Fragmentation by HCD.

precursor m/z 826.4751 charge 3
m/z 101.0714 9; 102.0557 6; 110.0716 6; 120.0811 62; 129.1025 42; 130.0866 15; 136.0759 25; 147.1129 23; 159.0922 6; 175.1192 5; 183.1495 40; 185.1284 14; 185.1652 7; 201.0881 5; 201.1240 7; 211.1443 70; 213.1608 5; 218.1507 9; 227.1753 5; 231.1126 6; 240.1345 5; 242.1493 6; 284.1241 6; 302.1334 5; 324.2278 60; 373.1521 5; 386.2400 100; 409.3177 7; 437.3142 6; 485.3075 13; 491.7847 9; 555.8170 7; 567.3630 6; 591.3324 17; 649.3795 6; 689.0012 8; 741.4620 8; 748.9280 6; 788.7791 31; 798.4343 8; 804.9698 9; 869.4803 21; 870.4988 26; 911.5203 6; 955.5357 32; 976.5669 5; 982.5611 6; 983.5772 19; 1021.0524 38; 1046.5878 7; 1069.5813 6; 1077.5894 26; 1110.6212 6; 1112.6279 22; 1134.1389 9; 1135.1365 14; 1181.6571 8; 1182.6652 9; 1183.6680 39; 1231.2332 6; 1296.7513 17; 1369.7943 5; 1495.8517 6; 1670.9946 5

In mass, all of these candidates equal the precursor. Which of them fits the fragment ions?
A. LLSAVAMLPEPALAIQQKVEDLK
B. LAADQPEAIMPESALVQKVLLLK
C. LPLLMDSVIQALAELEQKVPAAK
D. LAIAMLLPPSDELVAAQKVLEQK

C
Per candidate, the matched b and y ions number 3 for A, 3 for B, 24 for C and 3 for D.

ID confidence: 0.99
Fragment annotation: immonium Q = 101.0714; immonium E = 102.0557; y1-H2O = 129.1025; y1-NH3 = 130.0866; y1 = 147.1129; a2 = 183.1495; int. AL = 185.1284; int. VI-CO = 185.1652; int. AE = 201.0881; y2-NH3 = 201.1240; b2 = 211.1443; int. VI = 213.1608; y2 = 218.1507; int. LL = 227.1753; int. PAA = 240.1345; int. IQ = 242.1493; int. DSV-H2O = 284.1241; int. DSV = 302.1334; b3 = 324.2278; y4 = 386.2400; a4 = 409.3177; b4 = 437.3142; y5 = 485.3075; y7 = 741.4620; y22^3 = 788.7791; y15^2 = 804.9698; b8 = 869.4803; y8 = 870.4988; y18^2 = 955.5357; b9 = 982.5611; y19^2 = 1021.0524; b19^2 = 1046.5878; y20^2 = 1077.5894; b10 = 1110.6212; y10 = 1112.6279; y21^2 = 1134.1389; b11 = 1181.6571; y22^2 = 1182.6652; y11 = 1183.6680; y12 = 1296.7513; y14 = 1495.8517